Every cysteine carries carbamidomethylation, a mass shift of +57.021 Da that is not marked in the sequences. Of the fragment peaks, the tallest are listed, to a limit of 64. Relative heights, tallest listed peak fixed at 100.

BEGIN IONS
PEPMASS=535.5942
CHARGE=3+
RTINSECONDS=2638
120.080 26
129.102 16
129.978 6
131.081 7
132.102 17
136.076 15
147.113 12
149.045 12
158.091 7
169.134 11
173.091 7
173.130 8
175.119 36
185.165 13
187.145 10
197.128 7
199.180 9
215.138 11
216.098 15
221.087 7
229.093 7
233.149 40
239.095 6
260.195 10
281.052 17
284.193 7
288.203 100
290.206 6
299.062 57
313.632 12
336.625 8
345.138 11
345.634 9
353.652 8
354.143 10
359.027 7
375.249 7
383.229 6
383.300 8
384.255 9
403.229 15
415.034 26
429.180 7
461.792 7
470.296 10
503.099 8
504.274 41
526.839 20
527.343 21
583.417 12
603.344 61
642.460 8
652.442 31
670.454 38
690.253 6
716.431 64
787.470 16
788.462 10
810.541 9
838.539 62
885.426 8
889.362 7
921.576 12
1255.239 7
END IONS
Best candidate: NNQAN(deam)M(ox)QALVTDLR (confidence 0.40) or NNQ(deam)ANM(ox)QALVTDLR (confidence 0.25) or NN(deam)QANM(ox)QALVTDLR (confidence 0.15) or N(deam)NQANM(ox)QALVTDLR (confidence 0.15)
Localization is not certain.
Protein match: Propionyl CoA carboxylase beta subunit (lpg1827, Q5ZUH1) | Residues: 17-30 | Taxon: Legionella pneumophila | Neutral mass: 1603.761 Da
Assigned peaks (first sequence): 158.091 is y1-NH3 | 175.119 is y1 | 229.093 is b2 | 288.203 is y2 | 403.229 is y3 | 504.274 is y4 | 603.344 is y5 | 690.253 is b6 | 716.431 is y6 | 787.470 is y7

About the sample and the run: Species listed for the study: Legionella pneumophila subsp. pneumophila and Legionella pneumophila subsp. pneumophila str. Philadelphia 1. Sample conditions: strain: Philadelphia 1 (ATCC 33152); extract: StrepXT affinity purification, SDS-PAGE gel band. Proteins were cut into peptides with trypsin. Measurements were performed with Orbitrap Exploris 240 as the instrument.